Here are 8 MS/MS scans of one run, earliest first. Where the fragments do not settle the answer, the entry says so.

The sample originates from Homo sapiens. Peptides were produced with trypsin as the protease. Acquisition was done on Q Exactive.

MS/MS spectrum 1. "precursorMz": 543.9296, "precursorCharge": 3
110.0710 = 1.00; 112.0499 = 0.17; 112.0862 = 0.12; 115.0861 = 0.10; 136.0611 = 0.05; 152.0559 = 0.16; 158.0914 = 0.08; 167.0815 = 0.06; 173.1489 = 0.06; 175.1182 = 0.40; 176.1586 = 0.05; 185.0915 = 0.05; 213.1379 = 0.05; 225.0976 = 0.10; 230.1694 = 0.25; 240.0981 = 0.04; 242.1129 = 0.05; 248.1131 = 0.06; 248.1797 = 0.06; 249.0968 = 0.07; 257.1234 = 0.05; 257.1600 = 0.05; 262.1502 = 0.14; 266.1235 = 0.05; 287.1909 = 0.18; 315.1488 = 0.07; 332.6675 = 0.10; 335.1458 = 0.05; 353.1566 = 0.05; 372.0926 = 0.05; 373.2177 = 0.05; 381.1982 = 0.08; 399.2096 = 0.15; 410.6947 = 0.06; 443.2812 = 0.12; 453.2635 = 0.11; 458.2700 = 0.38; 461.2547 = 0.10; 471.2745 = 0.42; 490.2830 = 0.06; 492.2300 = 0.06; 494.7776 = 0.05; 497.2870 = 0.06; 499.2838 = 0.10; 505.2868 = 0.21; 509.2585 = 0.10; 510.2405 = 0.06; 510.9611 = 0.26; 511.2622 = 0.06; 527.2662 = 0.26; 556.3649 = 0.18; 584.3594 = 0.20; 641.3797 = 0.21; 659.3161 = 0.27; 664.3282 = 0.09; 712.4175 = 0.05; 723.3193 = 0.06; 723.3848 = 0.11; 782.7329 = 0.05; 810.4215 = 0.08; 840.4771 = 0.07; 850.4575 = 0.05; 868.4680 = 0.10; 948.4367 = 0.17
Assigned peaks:
y1	175.1182
y2	262.1502
y3	399.2096
y4	527.2662
y5	664.3282
y5^2	332.6675
b1	287.1909
b3	471.2745
b4	584.3594
b5	641.3797
b6	712.4175
y1-NH3	158.0914
y3-H2O	381.1982
y4-H2O	509.2585
y4-NH3	510.2405
y7-H3PO4^2	410.6947
b3-H2O	453.2635
b8-H3PO4	868.4680
b8-H2O	948.4367
a3	443.2812
a4	556.3649
precursor-H3PO4^3	511.2622
int(PS-H2O)	167.0815
int(PS)	185.0915
int(HS)	225.0976
int(HQ)	266.1235
int(QHS-H2O)	335.1458
int(QHS)	353.1566
Imm-H	110.0710
Imm-R-NH3	112.0862
cleaved tag	230.1694
Interpretation: [TMT6plex]-GPSLGASS[Phospho]HQHSR
Estimated probability: 0.50
Could also be: [TMT6plex]-GPSLGAS[Phospho]SHQHSR, 0.45
Localization is not certain.

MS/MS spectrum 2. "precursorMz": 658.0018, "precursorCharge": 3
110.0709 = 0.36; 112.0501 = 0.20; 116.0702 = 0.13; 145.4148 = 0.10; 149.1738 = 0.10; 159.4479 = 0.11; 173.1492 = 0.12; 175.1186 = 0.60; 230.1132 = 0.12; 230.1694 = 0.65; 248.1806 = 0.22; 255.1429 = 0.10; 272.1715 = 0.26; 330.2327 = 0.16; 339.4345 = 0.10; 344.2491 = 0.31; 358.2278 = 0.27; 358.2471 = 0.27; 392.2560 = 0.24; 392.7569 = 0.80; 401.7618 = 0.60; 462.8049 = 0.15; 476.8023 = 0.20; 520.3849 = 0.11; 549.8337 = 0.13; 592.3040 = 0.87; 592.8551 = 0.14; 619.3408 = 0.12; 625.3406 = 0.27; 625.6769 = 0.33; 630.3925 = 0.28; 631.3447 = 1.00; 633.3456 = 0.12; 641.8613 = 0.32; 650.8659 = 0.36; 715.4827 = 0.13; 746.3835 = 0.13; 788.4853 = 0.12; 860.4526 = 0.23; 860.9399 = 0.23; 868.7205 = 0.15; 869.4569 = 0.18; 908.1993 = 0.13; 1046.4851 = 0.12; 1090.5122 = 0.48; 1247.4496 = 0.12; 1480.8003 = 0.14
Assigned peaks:
y1	175.1186
y5	592.3040
y10	1090.5122
b1	358.2278
b2	715.4827
b2^2	358.2471
b3-H3PO4^2	392.7569
b5-H3PO4^2	476.8023
b8-H3PO4^2	641.8613
a1	330.2327
precursor-H3PO4^3	625.3406
cleaved tag	230.1694
precursor-H3PO4^3 13C	625.6769
Interpretation: [TMT6plex]-QK[TMT6plex]S[Phospho]PAQSDSTTQR
Estimated probability: 0.98
Modifications: a TMT 6/10/11-plex tag on the N-terminus, a TMT 6/10/11-plex tag on K2 and phosphorylation on S3
Formula: C72[13C]8H137N22[15N]2O31P
Monoisotopic mass: 1970.9828 Da
Matched intensity: 43%
Residues whose order the peaks leave open: P4-D8, S9-Q12

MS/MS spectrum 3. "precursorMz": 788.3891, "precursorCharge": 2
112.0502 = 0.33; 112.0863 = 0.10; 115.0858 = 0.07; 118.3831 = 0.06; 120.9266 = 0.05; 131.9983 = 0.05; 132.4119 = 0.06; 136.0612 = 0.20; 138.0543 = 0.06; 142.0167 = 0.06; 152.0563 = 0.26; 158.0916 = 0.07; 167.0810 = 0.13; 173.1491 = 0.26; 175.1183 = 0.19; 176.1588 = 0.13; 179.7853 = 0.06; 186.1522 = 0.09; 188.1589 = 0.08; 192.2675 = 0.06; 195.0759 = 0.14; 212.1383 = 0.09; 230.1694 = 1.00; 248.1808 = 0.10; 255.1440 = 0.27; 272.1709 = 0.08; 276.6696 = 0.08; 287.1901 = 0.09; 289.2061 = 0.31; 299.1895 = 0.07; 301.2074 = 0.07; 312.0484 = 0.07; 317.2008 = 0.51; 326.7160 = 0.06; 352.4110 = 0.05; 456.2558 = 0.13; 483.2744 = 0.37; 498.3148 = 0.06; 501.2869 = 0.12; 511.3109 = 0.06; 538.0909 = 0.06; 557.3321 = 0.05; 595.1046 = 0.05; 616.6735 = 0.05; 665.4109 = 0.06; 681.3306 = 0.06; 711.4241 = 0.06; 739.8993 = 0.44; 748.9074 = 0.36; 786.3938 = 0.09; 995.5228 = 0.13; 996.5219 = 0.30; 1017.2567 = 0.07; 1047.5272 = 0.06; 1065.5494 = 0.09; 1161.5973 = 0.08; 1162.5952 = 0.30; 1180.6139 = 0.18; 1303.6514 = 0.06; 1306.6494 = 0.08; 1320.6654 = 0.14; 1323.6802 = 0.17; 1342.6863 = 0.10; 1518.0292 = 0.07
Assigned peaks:
y1	175.1183
y2	272.1709
y4	456.2558
b1	317.2008
b3	501.2869
b5	711.4241
y1-NH3	158.0916
y2-NH3	255.1440
y6-NH3	681.3306
y11-H3PO4	1161.5973
b3-H2O	483.2744
a1	289.2061
Imm-R-NH3	112.0863
cleaved tag	230.1694
Interpretation: [TMT6plex]-SPSPIS[Phospho]NQPSPR
Estimated probability: 0.50
Could also be: [TMT6plex]-SPS[Phospho]PISNQPSPR, 0.45
Localization is not certain.

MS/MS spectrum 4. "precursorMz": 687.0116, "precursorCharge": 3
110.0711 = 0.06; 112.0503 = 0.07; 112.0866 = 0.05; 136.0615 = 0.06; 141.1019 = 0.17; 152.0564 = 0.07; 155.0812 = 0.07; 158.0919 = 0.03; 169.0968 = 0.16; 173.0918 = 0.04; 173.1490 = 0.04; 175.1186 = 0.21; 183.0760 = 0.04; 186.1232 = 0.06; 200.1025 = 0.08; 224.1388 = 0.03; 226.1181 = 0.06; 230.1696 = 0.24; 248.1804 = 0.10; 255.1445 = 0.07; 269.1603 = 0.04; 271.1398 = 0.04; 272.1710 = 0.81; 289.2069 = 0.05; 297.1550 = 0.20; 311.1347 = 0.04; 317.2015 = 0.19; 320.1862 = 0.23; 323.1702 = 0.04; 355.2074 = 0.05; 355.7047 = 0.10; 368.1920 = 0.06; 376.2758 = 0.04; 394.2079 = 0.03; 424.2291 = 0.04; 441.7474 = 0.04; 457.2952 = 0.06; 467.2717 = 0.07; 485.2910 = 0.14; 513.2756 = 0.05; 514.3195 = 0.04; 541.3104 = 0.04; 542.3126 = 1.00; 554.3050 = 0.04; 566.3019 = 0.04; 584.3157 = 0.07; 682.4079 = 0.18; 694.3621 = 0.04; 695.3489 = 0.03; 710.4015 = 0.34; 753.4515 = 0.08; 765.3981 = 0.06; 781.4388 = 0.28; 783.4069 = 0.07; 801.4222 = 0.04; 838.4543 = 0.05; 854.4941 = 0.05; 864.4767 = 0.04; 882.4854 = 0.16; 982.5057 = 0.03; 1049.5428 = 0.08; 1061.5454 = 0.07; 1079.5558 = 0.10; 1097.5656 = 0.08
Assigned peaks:
y1	175.1186
y2	272.1710
b1	317.2015
b3	485.2910
b4	542.3126
b6	710.4015
b7	781.4388
b8	882.4854
y1-NH3	158.0919
y2-NH3	255.1445
y3-H3PO4	355.2074
y5-H3PO4	513.2756
y6-H3PO4	584.3157
y8-H3PO4	783.4069
y10-H3PO4	982.5057
y11-H3PO4	1079.5558
b8-H2O	864.4767
a1	289.2069
a3	457.2952
a4	514.3195
a6	682.4079
a8	854.4941
int(PA-CO)	141.1019
int(GP)	155.0812
int(PA)	169.0968
int(AT)	173.0918
int(AQ)	200.1025
int(PAG)	226.1181
int(AQA)	271.1398
int(PAQ)	297.1550
int(PAGP)	323.1702
int(PAQA)	368.1920
int(PAGPA)	394.2079
Imm-R-NH3	112.0866
cleaved tag	230.1696
Interpretation: [TMT6plex]-SPAGPAATPAQAQAAST[Phospho]PR
Estimated probability: 0.98
Modifications: a TMT 6/10/11-plex tag on the N-terminus and phosphorylation on T17
Formula: C81[13C]4H141N25[15N]O31P
Monoisotopic mass: 2058.0098 Da
Matched intensity: 75%
Residues whose order the peaks leave open: P2-A3, P5-A6, P9-T17

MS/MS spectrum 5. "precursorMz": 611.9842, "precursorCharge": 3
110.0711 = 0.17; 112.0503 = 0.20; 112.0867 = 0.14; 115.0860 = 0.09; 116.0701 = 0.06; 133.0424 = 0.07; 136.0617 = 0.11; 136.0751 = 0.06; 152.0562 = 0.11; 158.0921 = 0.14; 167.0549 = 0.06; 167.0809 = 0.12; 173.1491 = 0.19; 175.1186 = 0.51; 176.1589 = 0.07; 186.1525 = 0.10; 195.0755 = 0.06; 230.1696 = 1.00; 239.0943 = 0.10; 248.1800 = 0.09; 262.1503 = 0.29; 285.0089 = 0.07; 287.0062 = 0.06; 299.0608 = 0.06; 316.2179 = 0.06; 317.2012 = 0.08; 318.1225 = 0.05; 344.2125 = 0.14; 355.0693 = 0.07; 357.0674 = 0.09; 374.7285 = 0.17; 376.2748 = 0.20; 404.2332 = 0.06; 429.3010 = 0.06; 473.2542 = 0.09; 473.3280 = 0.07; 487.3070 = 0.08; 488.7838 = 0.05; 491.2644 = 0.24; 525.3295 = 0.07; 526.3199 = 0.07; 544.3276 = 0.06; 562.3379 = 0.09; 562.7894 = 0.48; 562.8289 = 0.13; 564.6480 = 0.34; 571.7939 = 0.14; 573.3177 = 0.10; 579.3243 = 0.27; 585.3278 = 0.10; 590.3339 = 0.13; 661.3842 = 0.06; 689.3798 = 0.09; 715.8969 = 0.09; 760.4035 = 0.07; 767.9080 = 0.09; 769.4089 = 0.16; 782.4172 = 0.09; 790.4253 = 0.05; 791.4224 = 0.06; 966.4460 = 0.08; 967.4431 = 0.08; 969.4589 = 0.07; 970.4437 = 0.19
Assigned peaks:
y1	175.1186
y2	262.1503
y4^2	374.7285
y6^2	488.7838
b1	317.2012
b2	404.2332
b3	491.2644
b4	590.3339
y1-NH3	158.0921
b3-H2O	473.2542
b6-H3PO4	760.4035
a4	562.3379
precursor-H3PO4^3	579.3243
Imm-R-NH3	112.0867
cleaved tag	230.1696
Interpretation: [TMT6plex]-SSSVTS[Phospho]IDK[TMT6plex]ESR
Estimated probability: 0.75
Could also be: [TMT6plex]-SSSVT[Phospho]SIDK[TMT6plex]ESR, 0.25
Localization is not certain.

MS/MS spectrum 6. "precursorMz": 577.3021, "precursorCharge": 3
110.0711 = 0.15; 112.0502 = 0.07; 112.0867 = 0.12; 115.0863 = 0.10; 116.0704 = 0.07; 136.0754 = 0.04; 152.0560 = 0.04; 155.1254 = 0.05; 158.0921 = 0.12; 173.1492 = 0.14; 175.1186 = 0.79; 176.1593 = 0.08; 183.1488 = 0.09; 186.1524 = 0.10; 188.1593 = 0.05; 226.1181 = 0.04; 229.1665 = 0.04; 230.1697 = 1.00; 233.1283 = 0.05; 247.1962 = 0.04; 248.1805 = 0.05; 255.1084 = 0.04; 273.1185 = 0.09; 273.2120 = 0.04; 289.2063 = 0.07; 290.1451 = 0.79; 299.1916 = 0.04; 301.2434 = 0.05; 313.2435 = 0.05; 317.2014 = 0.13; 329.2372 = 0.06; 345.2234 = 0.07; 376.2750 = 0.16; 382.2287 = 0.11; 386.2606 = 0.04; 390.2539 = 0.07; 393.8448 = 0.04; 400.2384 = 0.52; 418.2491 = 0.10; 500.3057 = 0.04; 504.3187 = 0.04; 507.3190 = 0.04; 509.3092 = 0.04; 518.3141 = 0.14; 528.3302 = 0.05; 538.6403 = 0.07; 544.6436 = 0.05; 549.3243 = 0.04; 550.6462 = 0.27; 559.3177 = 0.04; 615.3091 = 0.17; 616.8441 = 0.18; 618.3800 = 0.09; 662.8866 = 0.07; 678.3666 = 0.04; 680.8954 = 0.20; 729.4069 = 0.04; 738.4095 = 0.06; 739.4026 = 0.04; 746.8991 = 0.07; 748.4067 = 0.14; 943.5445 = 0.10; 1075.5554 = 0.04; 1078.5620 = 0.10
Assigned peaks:
y1	175.1186
y2	290.1451
y5	615.3091
y8^2	616.8441
b1	317.2014
y1-NH3	158.0921
y2-NH3	273.1185
y7-H2O^2	559.3177
b2-H3PO4	400.2384
b5-H3PO4^2	509.3092
b9-H3PO4^2	729.4069
a1	289.2063
precursor-H3PO4^3	544.6436
int(PYK[TMT6plex])	618.3800
int(PYK[TMT6plex]PID)	943.5445
Imm-R-NH3	112.0867
Imm-Y	136.0754
cleaved tag	230.1697
Interpretation: [TMT6plex]-ST[Phospho]PYK[TMT6plex]PIDDR
Estimated probability: 0.95
Modifications: a TMT 6/10/11-plex tag on the N-terminus, phosphorylation on T2 and a TMT 6/10/11-plex tag on K5
Formula: C68[13C]8H123N16[15N]2O25P
Monoisotopic mass: 1728.8853 Da
Matched intensity: 56%
Residues whose order the peaks leave open: P3-K5, P6-D8

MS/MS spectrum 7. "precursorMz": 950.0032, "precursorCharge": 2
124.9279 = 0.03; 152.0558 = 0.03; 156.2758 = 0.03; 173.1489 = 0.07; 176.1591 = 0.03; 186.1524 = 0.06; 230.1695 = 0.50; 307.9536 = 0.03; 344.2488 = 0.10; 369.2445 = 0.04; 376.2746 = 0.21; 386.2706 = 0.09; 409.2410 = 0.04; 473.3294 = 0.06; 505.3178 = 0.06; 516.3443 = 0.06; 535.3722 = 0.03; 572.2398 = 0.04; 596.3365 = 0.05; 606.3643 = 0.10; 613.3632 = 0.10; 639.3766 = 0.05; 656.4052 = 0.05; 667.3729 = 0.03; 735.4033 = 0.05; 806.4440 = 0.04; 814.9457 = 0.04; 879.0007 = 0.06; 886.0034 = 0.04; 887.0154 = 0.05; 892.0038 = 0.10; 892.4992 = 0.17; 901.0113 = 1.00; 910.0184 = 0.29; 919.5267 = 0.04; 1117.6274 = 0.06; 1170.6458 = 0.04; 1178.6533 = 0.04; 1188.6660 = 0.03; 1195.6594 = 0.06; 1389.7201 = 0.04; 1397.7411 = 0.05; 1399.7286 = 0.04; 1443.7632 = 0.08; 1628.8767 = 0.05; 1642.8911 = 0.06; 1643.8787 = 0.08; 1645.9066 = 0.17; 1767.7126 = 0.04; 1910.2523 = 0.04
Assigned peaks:
y1	376.2746
y2	505.3178
y3	606.3643
y4	735.4033
y5	806.4440
y6	919.5267
y8	1117.6274
y9	1188.6660
b1	386.2706
y9-H2O	1170.6458
b4-H3PO4	613.3632
b10-H3PO4	1195.6594
a3	516.3443
precursor-H3PO4^2	901.0113
cleaved tag	230.1695
Interpretation: [TMT6plex]-RSAS[Phospho]APTLAETEK[TMT6plex]
Estimated probability: 0.75
Could also be: [TMT6plex]-RS[Phospho]ASAPTLAETEK[TMT6plex], 0.25
Localization is not certain.

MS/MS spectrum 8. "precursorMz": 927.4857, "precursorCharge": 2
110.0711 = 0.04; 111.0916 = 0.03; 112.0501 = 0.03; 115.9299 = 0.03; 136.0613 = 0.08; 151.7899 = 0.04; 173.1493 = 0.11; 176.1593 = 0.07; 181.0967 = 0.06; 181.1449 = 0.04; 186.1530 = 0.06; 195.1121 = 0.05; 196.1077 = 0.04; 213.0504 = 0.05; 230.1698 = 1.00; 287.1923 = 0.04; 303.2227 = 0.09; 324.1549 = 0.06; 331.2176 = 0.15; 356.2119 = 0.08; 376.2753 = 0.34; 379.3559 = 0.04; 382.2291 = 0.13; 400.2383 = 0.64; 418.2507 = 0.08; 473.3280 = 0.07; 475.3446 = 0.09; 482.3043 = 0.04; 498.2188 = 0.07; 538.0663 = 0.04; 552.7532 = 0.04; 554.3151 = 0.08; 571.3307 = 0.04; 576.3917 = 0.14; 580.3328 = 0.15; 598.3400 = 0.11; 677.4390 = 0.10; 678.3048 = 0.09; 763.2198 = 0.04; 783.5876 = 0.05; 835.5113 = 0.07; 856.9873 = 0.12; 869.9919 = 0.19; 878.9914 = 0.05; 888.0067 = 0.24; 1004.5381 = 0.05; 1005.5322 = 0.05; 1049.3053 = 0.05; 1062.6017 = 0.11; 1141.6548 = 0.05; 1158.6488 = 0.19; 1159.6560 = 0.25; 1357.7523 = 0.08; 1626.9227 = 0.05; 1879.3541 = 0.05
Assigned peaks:
y1	376.2753
y2	475.3446
y3	576.3917
y4	677.4390
y6	835.5113
y9	1158.6488
b1	331.2176
b2	498.2188
b2-H3PO4	400.2383
b4-H3PO4	598.3400
b4-H2O	678.3048
a1	303.2227
int(PPE)	324.1549
cleaved tag	230.1698
y9 13C	1159.6560
Interpretation: [TMT6plex]-TS[Phospho]PTPPESATTVK[TMT6plex]
Estimated probability: 0.80
Could also be: [TMT6plex]-TSPT[Phospho]PPESATTVK[TMT6plex], 0.15
Localization is not certain.